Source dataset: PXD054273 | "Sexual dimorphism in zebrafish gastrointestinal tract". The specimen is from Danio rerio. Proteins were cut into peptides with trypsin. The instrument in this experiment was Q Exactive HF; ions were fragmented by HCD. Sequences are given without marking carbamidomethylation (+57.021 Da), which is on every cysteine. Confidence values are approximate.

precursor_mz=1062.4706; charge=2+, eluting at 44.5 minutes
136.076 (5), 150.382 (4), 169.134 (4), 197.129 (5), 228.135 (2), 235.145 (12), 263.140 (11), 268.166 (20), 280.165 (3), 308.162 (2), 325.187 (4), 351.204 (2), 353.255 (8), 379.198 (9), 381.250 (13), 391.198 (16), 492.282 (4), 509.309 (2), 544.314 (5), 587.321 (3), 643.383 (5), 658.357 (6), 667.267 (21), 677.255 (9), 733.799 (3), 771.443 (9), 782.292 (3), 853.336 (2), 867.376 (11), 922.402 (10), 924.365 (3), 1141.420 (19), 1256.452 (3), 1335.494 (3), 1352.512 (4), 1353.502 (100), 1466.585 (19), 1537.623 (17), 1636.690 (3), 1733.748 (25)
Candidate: YVQPVALPNGCAADGT(+27.99)M(+15.99)CR
Assignment confidence: 0.35
Runners-up: something else (confidence 0.65)
Fragment matches: {"136.076": "Y immonium", "169.134": "internal PV-CO", "197.129": "internal PV", "228.135": "internal VQ", "235.145": "a2", "263.140": "b2", "268.166": "internal PVA", "325.187": "internal VQP", "381.250": "internal PVAL", "391.198": "b3", "587.321": "b5", "658.357": "b6", "677.255": "y12^2", "733.799": "y13^2", "771.443": "b7", "867.376": "y16^2", "922.402": "y17-H2O^2", "1256.452": "y11", "1335.494": "y12-H2O", "1353.502": "y12", "1466.585": "y13", "1537.623": "y14", "1636.690": "y15", "1733.748": "y16"}